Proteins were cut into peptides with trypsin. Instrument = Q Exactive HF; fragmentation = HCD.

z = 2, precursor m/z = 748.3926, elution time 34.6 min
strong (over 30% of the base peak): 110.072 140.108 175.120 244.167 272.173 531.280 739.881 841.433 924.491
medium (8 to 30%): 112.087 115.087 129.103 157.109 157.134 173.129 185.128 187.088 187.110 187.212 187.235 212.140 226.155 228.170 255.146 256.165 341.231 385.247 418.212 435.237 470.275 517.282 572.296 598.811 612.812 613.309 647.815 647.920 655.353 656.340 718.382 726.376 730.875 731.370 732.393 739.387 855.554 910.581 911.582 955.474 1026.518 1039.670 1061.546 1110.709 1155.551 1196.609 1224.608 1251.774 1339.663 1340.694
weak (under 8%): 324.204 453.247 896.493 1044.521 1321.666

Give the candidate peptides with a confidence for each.
ALREANPTAHYPR (confidence 99%)

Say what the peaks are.
  175.120 y1
  272.173 y2
  435.237 y3
  572.296 y4
  841.433 y7
  955.474 y8
  1026.518 y9
  1155.551 y10
  656.340 y11^2+
  185.128 b2
  341.231 b3
  470.275 b4
  655.353 b6
  924.491 b9
  1061.546 b10
  531.280 b10^2+
  1224.608 b11
  612.812 b11^2+
  1321.666 b12
  157.109 y1-H2O
  255.146 y2-NH3
  418.212 y3-NH3
  726.376 y6-H2O
  647.815 y11-NH3^2+
  324.204 b3-NH3
  453.247 b4-NH3
  1044.521 b10-NH3
  157.134 a2
  896.493 a9
  739.387 prec-H2O^2+
  739.881 prec-NH3^2+
  110.072 immonium H
  112.087 immonium R-NH3
  613.309 b11^2+ M+1